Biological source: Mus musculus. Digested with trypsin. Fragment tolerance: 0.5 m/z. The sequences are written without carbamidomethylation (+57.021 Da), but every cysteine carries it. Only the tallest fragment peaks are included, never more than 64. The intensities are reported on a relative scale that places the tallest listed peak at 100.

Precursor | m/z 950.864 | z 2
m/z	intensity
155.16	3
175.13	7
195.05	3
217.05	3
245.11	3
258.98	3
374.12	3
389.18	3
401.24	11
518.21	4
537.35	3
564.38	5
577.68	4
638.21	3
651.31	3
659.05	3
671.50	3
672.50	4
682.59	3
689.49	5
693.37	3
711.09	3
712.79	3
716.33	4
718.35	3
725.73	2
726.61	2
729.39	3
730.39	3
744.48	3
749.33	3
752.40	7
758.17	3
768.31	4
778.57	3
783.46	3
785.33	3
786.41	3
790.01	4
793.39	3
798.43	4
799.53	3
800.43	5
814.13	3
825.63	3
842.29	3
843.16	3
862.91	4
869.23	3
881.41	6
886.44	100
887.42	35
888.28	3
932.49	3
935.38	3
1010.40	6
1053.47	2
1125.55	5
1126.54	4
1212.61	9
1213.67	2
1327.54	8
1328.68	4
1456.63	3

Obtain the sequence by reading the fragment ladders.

The 2+ precursor at m/z 950.864 corresponds to a neutral mass of 1899.713 Da.

From the C-terminus, the y series, with water plus one proton (19.018) as its origin:
y1 175.13: +156.11 = R
y3 401.24: +226.11 = a gap (could be E + P, or L/I + L/I, in either order)
y4 564.38: +163.14 = Y
y5 651.31: +86.93 = S
y6 752.40: +101.09 = T
y7 881.41: +129.01 = E
y8 1010.40: +128.99 = E
y9 1125.55: +115.15 = D
y10 1212.61: +87.06 = S
y11 1327.54: +114.93 = D
y12 1456.63: +129.09 = E
Last y -> MH+ (whole peptide): 444.09 = a stretch of undetermined residues

What the steps support is [444.09 Da]EDSDEETSY[226.11 Da]R; they leave the rest open.

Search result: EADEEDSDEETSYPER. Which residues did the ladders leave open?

EADE accounts for the 444.09 gap (calc. 444.149).
PE accounts for the 226.11 gap (calc. 226.095).
Peptide mass: 1899.713 Da (calculated).

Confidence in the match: 99%
Marked peaks:
y_1: 175.13
y_3: 401.24
y_4: 564.38
y_5: 651.31
y_6: 752.40
y_7: 881.41
y_8: 1010.40
y_9: 1125.55
y_10: 1212.61
y_11: 1327.54
y_12: 1456.63
y_13 2+: 793.39
y_15 2+: 886.44
b_7-H2O: 758.17
y_9 iso1: 1126.54
y_10 iso1: 1213.67
y_11 iso1: 1328.68